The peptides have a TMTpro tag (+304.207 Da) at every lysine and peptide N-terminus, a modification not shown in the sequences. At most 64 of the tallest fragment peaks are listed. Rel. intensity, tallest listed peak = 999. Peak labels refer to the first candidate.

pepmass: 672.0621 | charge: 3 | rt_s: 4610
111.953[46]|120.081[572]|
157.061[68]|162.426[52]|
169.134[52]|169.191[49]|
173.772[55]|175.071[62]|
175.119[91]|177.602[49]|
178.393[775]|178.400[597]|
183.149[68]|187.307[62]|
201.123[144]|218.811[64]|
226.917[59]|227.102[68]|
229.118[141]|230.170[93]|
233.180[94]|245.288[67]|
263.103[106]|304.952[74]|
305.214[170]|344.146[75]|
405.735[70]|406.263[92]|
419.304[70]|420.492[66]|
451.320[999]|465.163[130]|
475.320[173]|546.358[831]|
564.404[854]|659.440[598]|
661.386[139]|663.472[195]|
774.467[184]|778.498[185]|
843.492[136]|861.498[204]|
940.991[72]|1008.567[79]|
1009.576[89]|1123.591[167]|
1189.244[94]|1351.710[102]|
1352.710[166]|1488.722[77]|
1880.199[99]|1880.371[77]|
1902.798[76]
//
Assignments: 451.320 y1+ +K; 564.404 y2+ +I; 663.472 y3+ +V; 778.498 y4+ +D; 475.320 b2+ +GL; 546.358 b3+ +A; 659.440 b4+ +L; 774.467 b5+ +N[Deamidated]; 861.498 b6+ +S; 1008.567 b7+ +F; 1123.591 b8+ +D; 1351.710 b10+ +LD; 843.492 b6-H2O+; 201.123 internal LN[Deamidated]-CO; 229.118 internal LN[Deamidated]; 263.103 internal FD; 344.146 internal DLD; 465.163 internal N[Deamidated]SFD; 120.081 imm. F; 305.214 intact tag; 1009.576 b7+ iso1; 1352.710 b10+ iso1
Assignment: GLALN[Deamidated]SFDLDVIK
Est. probability: 99%
Not ruled out: none close
PTMs: deamidation on N5
Precursor mass error: +0.1 ppm
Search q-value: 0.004
From protein: Damage response protein 1 (DAP1, Q12091)
Organism: Saccharomyces cerevisiae
Order not shown by the fragments: G1-L2

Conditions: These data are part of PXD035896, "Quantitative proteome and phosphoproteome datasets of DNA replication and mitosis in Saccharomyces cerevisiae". The sample is from Saccharomyces cerevisiae. Enzyme: trypsin. MS2 fragmentation method: HCD.